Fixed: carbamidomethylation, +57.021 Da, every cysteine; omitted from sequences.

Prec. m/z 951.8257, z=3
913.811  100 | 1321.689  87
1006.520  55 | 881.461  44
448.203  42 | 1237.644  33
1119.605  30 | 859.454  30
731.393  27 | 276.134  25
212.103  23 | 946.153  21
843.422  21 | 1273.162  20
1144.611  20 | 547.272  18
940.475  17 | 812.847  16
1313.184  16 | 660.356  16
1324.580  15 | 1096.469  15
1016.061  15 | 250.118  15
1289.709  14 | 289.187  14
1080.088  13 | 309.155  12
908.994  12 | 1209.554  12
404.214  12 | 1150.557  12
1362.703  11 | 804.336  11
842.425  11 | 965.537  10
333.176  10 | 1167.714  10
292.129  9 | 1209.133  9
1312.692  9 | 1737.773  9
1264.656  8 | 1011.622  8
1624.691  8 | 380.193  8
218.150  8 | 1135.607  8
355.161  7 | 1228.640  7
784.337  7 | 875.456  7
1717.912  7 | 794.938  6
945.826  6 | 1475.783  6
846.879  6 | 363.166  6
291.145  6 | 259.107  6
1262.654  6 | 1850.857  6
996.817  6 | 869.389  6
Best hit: NPPAGEEQTLVELITYRVPAGVDDAAK (prob. 0.99)
Molecular formula: C125H201N33O43; Calculated mass: 2852.4556 Da; Error: -0.1 ppm; Share of listed intensity explained: 59%; Cleavages seen: 18 of 26; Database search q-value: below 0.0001; Neutral mass: 2852.455 Da
Labelled peaks: y26³⁺ 913.811 | y25²⁺ 1321.689 | y25³⁺ 881.461 | y23²⁺ 1237.644 | y16²⁺ 859.454 | b2 212.103 | prec-NH3³⁺ 946.153 | y9 843.422 | y24²⁺ 1273.162 | y21²⁺ 1144.611 | y25-NH3²⁺ 1313.184 | y19²⁺ 1016.061 | y3 289.187 | y20²⁺ 1080.088 | b3 309.155 | y17²⁺ 908.994 | y4 404.214 | y13 1362.703 | y18²⁺ 965.537 | b3-NH3 292.129 | y22²⁺ 1209.133 | y25-H2O²⁺ 1312.692 | y24-NH3²⁺ 1264.656 | b4 380.193 | y2 218.150 | y21-H2O²⁺ 1135.607 | internal-PAGE 355.161 | y23-H2O²⁺ 1228.640 | y16 1717.912 | y15²⁺ 794.938 | prec-H2O³⁺ 945.826 | y14 1475.783 | b4-NH3 363.166 | b3-H2O 291.145

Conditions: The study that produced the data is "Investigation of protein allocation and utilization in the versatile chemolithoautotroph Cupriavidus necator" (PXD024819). Sample origin: Cupriavidus necator H16. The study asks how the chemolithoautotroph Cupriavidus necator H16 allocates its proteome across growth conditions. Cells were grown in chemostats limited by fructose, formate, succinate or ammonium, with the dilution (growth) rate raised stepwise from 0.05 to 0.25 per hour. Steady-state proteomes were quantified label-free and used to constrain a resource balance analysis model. The sample: strain: H16 (DSM 428); genome: GCA_000009285.2; material: whole cells; setting: chemostat steady state; medium: minimal medium, ammonium limitation (fructose carbon source); dilution rate: 0.20 per hour. Digested with trypsin. Instrument used: Q Exactive HF. Fragmentation used: HCD.